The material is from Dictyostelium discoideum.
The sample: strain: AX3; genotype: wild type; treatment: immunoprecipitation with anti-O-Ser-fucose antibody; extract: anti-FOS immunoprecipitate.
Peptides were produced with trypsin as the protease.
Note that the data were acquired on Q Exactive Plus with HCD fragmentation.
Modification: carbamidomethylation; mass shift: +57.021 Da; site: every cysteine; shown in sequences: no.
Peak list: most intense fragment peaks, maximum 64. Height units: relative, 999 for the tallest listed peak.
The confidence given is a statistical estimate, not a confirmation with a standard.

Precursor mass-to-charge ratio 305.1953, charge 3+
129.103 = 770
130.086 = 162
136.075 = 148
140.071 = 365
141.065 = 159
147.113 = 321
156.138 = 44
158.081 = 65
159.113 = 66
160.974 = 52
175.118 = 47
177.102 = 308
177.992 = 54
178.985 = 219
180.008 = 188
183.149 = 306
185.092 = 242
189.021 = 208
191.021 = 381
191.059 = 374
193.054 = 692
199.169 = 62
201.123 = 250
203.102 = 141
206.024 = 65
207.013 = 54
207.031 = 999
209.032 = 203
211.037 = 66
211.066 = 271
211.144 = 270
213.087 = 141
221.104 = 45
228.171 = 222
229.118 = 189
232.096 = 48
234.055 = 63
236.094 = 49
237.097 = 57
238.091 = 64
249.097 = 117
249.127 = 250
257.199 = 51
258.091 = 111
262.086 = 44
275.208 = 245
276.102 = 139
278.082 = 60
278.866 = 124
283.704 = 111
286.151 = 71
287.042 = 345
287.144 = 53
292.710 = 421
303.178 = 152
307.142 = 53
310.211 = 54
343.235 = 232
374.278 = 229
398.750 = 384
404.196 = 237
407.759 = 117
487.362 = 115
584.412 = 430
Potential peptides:
* VETPIVKK: 99%
Error: -0.4 ppm
Matched intensity: 32%
Source protein: RCR-type E3 ubiquitin transferase (DDB_G0284853, Q54P29)
Residues: 1549-1556
Species: Dictyostelium discoideum
Order not fixed by the main ion series: none
Peak identities:
129.103 = 770 (y1-H2O+)
130.086 = 162 (y1-NH3+)
136.075 = 148 (unknown)
140.071 = 365 (unknown)
141.065 = 159 (unknown)
147.113 = 321 (y1+)
156.138 = 44 (unknown)
158.081 = 65 (unknown)
159.113 = 66 (unknown)
160.974 = 52 (unknown)
175.118 = 47 (unknown)
177.102 = 308 (unknown)
177.992 = 54 (unknown)
178.985 = 219 (unknown)
180.008 = 188 (unknown)
183.149 = 306 (unknown)
185.092 = 242 (unknown)
189.021 = 208 (unknown)
191.021 = 381 (unknown)
191.059 = 374 (unknown)
193.054 = 692 (unknown)
199.169 = 62 (unknown)
201.123 = 250 (a2+)
203.102 = 141 (unknown)
206.024 = 65 (unknown)
207.013 = 54 (unknown)
207.031 = 999 (unknown)
209.032 = 203 (unknown)
211.037 = 66 (unknown)
211.066 = 271 (unknown)
211.144 = 270 (unknown)
213.087 = 141 (unknown)
221.104 = 45 (unknown)
228.171 = 222 (unknown)
229.118 = 189 (b2+)
232.096 = 48 (unknown)
234.055 = 63 (unknown)
236.094 = 49 (unknown)
237.097 = 57 (unknown)
238.091 = 64 (unknown)
249.097 = 117 (unknown)
249.127 = 250 (unknown)
257.199 = 51 (y2-H2O+)
258.091 = 111 (unknown)
262.086 = 44 (unknown)
275.208 = 245 (y2+)
276.102 = 139 (unknown)
278.082 = 60 (unknown)
278.866 = 124 (unknown)
283.704 = 111 (unknown)
286.151 = 71 (unknown)
287.042 = 345 (unknown)
287.144 = 53 (unknown)
292.710 = 421 (y5++)
303.178 = 152 (unknown)
307.142 = 53 (unknown)
310.211 = 54 (PIV internal)
343.235 = 232 (y6++)
374.278 = 229 (y3+)
398.750 = 384 (y7-H2O++)
404.196 = 237 (unknown)
407.759 = 117 (y7++)
487.362 = 115 (y4+)
584.412 = 430 (y5+)